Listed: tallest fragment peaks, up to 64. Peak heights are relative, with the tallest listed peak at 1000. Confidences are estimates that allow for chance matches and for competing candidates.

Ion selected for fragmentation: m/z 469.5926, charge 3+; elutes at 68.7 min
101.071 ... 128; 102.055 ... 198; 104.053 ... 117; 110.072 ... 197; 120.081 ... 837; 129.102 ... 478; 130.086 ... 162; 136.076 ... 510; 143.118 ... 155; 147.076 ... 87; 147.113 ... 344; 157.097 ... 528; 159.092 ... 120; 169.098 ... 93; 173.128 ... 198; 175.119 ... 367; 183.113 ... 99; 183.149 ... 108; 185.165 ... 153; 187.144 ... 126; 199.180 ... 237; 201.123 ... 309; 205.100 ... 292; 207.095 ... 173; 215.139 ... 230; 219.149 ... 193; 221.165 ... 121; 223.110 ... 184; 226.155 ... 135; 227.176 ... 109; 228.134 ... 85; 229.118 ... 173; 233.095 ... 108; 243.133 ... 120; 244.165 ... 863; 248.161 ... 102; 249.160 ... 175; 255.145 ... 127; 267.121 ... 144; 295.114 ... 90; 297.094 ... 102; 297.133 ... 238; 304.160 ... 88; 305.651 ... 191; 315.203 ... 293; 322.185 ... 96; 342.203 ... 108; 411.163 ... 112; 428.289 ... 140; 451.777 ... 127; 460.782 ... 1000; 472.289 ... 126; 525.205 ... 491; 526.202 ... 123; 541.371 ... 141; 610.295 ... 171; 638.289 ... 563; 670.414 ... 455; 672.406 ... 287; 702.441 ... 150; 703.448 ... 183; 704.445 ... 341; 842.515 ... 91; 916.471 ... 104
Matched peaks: y1 at 147.113, y2 at 244.165, y3 at 315.203, y4 at 428.289, y5 at 541.371, y6 at 670.414, b4 at 411.163, b5 at 525.205, b6 at 638.289, y1-H2O at 129.102, y1-NH3 at 130.086, y2-H2O at 226.155, a6 at 610.295, internal-IVE at 342.203, immonium E at 102.055, immonium H at 110.072
Call: SDHANIVELLAPK - confident, 99%
Calculated mass: 1405.7565 Da; Share of listed intensity explained: 33%; Cleavages seen: 9 of 12; Precursor neutral mass: 1405.756 Da; Order taken from the database: S1-A4

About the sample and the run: Source species: Giardia lamblia ATCC 50803. Protease: trypsin. Fragmentation by HCD; spectra measured on Q Exactive Plus.